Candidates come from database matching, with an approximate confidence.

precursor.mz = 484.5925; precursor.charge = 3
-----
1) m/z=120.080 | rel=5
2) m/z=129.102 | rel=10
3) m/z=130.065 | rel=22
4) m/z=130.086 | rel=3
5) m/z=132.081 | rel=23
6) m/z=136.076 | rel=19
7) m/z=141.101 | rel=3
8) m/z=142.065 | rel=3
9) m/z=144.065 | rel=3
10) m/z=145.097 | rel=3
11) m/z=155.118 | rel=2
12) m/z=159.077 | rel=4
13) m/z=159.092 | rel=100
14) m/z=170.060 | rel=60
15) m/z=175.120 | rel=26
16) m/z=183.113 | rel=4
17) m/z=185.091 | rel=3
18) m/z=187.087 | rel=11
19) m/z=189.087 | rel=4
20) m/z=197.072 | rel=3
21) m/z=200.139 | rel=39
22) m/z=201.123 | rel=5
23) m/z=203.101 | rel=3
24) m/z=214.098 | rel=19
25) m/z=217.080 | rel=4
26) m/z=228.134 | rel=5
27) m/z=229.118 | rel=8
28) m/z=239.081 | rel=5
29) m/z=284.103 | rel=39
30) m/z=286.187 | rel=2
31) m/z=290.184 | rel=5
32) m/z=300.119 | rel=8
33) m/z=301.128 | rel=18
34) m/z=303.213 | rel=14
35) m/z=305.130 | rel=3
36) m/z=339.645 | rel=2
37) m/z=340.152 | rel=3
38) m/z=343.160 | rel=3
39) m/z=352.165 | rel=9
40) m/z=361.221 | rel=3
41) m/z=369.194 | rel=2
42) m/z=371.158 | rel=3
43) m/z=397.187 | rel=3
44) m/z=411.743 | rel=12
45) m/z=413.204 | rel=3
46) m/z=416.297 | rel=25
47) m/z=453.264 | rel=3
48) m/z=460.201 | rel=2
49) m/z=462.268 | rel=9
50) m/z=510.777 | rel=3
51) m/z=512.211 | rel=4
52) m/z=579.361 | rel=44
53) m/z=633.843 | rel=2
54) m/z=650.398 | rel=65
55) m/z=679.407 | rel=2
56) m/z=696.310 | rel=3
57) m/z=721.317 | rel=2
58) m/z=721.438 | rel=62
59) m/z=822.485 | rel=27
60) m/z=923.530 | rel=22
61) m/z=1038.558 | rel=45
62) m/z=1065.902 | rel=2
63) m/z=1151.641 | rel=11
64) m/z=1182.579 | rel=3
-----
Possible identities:
1) WNIDTTAAYLKR: 0.99
Formula: C66H102N18O19 | Monoisotopic mass: 1450.7569 Da | Error: -0.8 ppm | Share of listed intensity explained: 73% | Protein: Fructose-bisphosphate aldolase (BJF96_g46, A0A2J8D910) | Position in protein: 155-166 | Taxon: Verticillium dahliae | Precursor neutral mass: 1450.756 Da | Residues the ladder does not order: W1-N2
Fragment annotation:
| m/z | ion |
|---|---|
| 175.120 | y1 +R |
| 303.213 | y2 +K |
| 416.297 | y3 +L |
| 579.361 | y4 +Y |
| 290.184 | y4^2 |
| 650.398 | y5 +A |
| 721.438 | y6 +A |
| 361.221 | y6^2 |
| 822.485 | y7 +T |
| 411.743 | y7^2 |
| 923.530 | y8 +T |
| 462.268 | y8^2 |
| 1038.558 | y9 +D |
| 1151.641 | y10 +I |
| 301.128 | b2 +WN |
| 286.187 | y2-17 |
| 200.139 | y3-17^2 |
| 453.264 | y8-18^2 |
| 510.777 | y9-18^2 |
| 284.103 | b2-17 |
| 397.187 | b3-17 |
| 512.211 | b4-17 |
| 185.091 | internal TT-18 |
| 189.087 | internal DT-28 |
| 201.123 | internal ID-28 |
| 203.101 | internal TT |
| 217.080 | internal DT |
| 228.134 | internal NI |
| 229.118 | internal ID |
| 343.160 | internal NID |
| 136.076 | imm Y |
| 159.092 | imm W |

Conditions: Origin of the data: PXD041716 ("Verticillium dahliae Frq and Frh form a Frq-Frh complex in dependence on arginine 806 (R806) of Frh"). The analysed material came from Verticillium dahliae JR2. enzyme=trypsin. The instrument was Q Exactive HF. Fragments with a clear isotope pattern were recalculated as singly charged ions.